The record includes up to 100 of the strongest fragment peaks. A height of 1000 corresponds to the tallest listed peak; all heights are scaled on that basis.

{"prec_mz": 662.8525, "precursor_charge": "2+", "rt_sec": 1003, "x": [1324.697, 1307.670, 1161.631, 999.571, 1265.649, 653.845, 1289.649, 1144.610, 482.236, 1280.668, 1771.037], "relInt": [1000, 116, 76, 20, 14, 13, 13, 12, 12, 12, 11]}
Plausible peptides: {"RIQSKTERGSY": "60%"}
Precursor neutral mass: 1323.690 Da
Fragment assignments: parent at 1324.697, b8 at 999.571, parent-H2O++ at 653.845, y4 at 482.236

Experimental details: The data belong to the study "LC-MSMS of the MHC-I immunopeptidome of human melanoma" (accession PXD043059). The sample material stems from Homo sapiens. Conditions of this sample: extract: MHC class I immunoprecipitated peptides. No protease digestion was performed before the peptides were measured. Data acquired on orbitrap.